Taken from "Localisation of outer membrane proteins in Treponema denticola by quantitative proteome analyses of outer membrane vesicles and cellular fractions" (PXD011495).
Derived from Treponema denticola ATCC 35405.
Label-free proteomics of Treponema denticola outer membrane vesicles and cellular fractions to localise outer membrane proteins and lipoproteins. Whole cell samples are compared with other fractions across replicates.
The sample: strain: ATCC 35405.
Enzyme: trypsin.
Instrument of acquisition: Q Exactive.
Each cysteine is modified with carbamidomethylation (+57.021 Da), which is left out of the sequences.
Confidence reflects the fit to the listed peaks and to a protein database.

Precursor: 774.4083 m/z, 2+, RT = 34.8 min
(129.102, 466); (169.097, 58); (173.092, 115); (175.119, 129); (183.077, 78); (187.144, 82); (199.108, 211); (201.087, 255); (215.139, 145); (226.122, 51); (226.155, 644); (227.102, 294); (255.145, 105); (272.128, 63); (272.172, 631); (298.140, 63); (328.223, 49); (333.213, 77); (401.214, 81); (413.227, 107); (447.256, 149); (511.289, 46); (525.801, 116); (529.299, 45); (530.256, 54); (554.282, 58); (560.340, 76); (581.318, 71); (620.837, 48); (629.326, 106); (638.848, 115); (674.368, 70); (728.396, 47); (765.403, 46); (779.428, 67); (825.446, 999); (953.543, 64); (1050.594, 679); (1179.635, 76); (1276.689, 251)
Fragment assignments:
  169.097 int AP
  173.092 a2+
  175.119 y1+
  183.077 b2-H2O+
  199.108 int PE-CO
  201.087 b2+
  226.155 int PK
  227.102 int PE
  255.145 y2-NH3+
  272.172 y2+
  298.140 int APE
  401.214 y3+
  413.227 y7++
  525.801 y9++
  530.256 y4+
  554.282 int PVVEE
  581.318 y10-H2O++
  629.326 y5+
  638.848 y11++
  674.368 y12++
  728.396 y6+
  765.403 p-H2O++
  825.446 y7+
  953.543 y8+
  1050.594 y9+
  1179.635 y10+
  1276.689 y11+
First choice: EAAPEPKPVVEEPR
Est. probability: 0.99
Modified residues: none | Formula: C68H110N18O23 | Matched intensity: 80% | Bond coverage: 12 of 13 | Source protein: LysM domain protein (TDE_0018, Q73RR7) | Measured neutral mass: 1546.802 Da | Stretches of unproven order: E1-A2